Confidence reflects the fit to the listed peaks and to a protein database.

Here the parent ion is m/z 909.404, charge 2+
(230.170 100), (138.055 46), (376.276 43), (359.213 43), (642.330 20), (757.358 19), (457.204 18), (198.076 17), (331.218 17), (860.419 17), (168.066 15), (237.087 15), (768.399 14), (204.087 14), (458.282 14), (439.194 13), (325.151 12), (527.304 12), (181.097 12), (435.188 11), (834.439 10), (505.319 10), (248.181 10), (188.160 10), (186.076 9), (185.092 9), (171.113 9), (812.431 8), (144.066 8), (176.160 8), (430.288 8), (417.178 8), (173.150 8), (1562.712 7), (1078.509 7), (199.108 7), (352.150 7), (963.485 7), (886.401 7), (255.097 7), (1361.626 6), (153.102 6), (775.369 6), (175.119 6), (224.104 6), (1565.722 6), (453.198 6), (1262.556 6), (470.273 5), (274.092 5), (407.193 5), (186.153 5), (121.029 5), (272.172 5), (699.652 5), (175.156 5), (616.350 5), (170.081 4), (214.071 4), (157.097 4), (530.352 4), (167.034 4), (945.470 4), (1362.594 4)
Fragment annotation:
505.319 → y2
834.439 → y5
963.485 → y6
1078.509 → y7
359.213 → b1
458.282 → b2
616.350 → y3-H2O
945.470 → y6-H2O
1262.556 → y9-H3PO4
1361.626 → y10-H3PO4
527.304 → b3-H3PO4
642.330 → b4-H3PO4
757.358 → b5-H3PO4
886.401 → b6-H3PO4
331.218 → a1
430.288 → a2
860.419 → prec-H3PO4^2
230.170 → cleaved tag
Interpretation: (tmt)-EVS(ph)DDEAEEK(tmt)E (very high, 99%)
Intensity explained: 41%
Bond coverage: 6 of 10
From protein: Heat shock protein HSP 90-alpha (HSP90AA1, P07900)
Residues: 229-239
Order not fixed by the main ion series: S3-D4, A7-E9, K10-E11

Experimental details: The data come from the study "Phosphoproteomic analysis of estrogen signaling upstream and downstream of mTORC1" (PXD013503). Organism(s): Homo sapiens. The sample: strain: MCF-7; material: cells; mixed conditions: estrogen; estrogen plus rapamycin. The data come from Q Exactive.